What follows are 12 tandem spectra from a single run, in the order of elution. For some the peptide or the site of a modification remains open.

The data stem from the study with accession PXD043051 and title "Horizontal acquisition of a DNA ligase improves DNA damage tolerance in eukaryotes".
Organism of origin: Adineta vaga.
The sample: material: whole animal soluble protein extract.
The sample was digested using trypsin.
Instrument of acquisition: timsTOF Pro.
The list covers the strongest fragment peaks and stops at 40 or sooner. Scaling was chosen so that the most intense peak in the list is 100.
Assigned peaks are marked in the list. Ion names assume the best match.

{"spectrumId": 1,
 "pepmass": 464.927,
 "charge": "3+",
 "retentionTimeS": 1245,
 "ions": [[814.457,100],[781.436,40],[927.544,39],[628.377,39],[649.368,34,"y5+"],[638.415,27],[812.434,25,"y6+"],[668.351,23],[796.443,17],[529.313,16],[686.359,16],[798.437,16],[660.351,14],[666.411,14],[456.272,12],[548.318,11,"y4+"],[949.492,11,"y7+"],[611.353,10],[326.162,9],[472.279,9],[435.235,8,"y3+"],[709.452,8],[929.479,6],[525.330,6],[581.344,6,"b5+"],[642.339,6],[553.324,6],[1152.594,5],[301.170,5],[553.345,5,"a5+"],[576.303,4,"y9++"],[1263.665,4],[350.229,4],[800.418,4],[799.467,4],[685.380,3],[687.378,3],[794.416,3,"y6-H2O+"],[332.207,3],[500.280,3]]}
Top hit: KITTHYTIYPR - high
Chemical formula: C65H101N17O17
Bonds covered: 6 of 10

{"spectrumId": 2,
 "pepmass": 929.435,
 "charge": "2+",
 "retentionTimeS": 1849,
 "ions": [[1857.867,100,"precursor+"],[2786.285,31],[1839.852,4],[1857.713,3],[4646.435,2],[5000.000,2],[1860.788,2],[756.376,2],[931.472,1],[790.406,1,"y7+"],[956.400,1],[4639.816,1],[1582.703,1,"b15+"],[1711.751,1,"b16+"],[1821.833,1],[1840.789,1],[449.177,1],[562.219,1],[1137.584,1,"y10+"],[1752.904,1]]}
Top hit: MSESQTGPHITANDLEK - fairly high
Chemical formula: C76H124N22O30S
Bonds covered: 4 of 16

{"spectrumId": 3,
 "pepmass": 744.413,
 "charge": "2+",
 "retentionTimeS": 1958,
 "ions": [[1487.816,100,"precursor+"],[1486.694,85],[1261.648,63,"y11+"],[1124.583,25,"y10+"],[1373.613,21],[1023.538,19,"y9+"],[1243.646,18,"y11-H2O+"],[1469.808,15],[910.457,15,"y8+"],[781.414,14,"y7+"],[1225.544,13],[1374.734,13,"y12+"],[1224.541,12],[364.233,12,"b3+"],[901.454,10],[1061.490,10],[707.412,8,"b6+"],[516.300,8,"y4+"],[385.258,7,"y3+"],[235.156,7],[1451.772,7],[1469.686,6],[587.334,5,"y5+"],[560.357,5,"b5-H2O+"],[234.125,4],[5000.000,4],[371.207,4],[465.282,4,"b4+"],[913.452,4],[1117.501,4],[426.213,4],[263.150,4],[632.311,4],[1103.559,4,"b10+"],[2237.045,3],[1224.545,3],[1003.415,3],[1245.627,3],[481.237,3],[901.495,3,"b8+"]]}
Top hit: LLHTIEGHAMPIR - high
Chemical formula: C66H110N20O17S
Bonds covered: 9 of 12

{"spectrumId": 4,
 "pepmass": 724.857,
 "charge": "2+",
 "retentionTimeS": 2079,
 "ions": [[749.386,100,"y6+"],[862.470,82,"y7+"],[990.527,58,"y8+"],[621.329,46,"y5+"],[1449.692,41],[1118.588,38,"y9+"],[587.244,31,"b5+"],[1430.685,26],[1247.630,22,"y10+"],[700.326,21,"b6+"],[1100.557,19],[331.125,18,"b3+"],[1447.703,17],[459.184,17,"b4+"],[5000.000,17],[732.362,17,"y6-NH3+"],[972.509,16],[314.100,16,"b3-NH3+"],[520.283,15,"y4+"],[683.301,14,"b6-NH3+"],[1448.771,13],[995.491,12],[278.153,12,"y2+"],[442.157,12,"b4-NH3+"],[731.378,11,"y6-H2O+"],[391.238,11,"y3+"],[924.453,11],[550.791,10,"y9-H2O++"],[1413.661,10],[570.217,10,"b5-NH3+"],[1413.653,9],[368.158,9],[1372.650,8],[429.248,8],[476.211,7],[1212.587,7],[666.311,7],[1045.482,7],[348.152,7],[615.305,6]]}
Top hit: SNEQQIQTEIMK - high
Chemical formula: C59H101N17O23S
Bonds covered: 9 of 11

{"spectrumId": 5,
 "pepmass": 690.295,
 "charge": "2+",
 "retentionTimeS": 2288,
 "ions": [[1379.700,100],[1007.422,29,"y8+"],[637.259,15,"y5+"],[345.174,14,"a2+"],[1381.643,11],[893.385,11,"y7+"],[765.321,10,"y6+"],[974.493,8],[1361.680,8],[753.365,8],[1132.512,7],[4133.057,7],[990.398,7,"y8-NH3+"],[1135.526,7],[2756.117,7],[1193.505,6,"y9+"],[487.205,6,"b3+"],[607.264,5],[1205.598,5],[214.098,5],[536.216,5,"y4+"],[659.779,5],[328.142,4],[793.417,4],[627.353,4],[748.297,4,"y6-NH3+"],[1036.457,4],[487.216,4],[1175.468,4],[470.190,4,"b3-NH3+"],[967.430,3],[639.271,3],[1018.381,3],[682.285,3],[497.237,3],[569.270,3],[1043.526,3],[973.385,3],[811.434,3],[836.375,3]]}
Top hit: WWNQQTDDMR - high
Chemical formula: C59H82N18O19S
Bonds covered: 6 of 9

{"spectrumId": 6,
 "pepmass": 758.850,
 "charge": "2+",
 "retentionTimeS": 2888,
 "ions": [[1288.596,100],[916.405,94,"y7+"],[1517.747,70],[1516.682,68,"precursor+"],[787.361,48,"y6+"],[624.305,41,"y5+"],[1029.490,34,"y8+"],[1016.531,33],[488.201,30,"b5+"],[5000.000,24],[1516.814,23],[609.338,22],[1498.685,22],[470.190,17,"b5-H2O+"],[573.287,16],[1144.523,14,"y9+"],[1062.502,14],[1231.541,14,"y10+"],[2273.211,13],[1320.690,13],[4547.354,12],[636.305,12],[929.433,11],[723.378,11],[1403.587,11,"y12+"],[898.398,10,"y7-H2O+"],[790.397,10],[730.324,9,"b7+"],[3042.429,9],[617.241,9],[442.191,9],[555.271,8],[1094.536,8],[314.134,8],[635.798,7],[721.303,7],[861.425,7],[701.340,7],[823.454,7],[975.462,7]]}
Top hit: LGDSDIEYDTNFK - high
Chemical formula: C66H97N15O26
Bonds covered: 7 of 12

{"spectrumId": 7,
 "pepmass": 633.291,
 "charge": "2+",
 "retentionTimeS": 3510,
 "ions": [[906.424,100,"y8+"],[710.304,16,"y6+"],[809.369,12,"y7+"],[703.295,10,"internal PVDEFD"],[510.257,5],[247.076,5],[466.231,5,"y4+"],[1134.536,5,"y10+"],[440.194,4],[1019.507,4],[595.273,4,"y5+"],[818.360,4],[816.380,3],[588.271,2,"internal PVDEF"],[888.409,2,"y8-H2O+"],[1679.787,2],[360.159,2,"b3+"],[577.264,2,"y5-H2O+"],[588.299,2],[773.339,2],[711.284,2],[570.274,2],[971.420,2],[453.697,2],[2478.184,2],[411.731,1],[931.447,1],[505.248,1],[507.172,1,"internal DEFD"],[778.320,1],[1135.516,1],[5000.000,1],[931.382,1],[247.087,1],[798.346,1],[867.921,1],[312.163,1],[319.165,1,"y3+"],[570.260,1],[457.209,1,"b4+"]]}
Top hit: MEVPVDEFDGK - high
Chemical formula: C55H84N12O20S
Bonds covered: 7 of 10

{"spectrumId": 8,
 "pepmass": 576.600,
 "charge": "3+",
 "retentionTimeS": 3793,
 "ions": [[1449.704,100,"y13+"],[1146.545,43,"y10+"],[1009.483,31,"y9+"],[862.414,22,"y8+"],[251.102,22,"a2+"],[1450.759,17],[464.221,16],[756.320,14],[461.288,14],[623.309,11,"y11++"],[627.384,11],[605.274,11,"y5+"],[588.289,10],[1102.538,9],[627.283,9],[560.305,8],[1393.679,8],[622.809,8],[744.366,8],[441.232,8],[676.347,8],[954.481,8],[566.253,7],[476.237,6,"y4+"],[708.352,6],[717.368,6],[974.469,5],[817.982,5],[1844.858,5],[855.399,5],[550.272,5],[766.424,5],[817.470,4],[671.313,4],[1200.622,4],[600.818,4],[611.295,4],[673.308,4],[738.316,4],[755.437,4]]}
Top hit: DYGFVHFGSIEEAEK - high
Chemical formula: C79H110N18O26
Bonds covered: 7 of 14

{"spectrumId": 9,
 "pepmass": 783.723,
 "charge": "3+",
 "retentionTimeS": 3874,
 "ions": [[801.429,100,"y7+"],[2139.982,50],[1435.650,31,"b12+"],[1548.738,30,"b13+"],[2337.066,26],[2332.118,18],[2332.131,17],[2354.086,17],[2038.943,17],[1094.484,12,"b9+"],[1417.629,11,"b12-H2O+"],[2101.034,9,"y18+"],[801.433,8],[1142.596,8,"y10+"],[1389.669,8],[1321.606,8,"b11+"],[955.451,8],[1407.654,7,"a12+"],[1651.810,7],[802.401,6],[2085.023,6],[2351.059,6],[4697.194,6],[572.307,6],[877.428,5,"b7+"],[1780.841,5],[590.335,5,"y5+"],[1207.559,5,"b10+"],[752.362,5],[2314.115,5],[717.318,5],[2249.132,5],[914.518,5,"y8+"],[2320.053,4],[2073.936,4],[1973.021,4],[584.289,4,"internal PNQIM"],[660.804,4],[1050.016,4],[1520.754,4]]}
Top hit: TFELKEEC[Carbamidomethyl]GINNLPNQIMAK - fairly high
Chemical formula: C101H165N27O33S2
Bonds covered: 8 of 19

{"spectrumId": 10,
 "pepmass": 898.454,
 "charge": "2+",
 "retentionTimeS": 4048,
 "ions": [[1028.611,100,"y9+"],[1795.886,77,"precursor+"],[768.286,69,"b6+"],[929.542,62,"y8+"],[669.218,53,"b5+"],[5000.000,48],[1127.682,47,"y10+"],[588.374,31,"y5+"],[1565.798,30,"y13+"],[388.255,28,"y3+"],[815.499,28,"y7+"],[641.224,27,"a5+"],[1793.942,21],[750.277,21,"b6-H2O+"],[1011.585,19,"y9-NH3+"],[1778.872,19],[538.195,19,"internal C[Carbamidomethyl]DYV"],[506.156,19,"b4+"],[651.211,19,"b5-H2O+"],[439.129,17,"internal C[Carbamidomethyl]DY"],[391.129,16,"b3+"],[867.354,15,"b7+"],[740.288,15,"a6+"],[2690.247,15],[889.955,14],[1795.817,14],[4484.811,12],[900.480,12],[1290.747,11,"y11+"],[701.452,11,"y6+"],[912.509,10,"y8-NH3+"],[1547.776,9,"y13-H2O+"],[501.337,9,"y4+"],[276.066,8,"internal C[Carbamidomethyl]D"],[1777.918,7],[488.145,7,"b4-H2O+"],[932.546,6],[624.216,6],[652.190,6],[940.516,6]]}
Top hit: TEC[Carbamidomethyl]DYVVNNLSLLQK - high
Chemical formula: C77H126N20O27S
Bonds covered: 11 of 14

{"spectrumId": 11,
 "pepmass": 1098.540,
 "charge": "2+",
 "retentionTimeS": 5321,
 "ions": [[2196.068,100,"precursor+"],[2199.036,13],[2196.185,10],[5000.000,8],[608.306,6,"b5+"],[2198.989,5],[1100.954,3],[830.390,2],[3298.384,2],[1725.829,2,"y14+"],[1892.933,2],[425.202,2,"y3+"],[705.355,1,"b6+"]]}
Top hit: LEEVHPFYADLMNVLYDK - low

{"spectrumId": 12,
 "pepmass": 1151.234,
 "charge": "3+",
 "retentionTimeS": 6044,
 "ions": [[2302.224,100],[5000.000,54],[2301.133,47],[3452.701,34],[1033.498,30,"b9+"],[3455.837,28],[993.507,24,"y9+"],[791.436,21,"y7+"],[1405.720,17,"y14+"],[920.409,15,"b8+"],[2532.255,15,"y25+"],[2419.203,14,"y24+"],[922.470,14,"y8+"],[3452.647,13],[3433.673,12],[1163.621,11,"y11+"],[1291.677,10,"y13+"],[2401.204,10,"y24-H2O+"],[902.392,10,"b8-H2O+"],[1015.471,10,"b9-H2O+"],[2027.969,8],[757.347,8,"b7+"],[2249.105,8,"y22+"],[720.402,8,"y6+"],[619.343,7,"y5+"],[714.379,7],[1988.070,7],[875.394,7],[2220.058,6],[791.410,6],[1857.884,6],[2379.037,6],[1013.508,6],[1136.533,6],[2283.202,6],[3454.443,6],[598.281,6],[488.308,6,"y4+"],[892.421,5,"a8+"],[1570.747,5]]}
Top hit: AQESNLNYIGLDGEIGC[Carbamidomethyl]LVNGAGLAMATMDIIK - fairly high
Chemical formula: C147H243N39O50S3
Bonds covered: 13 of 32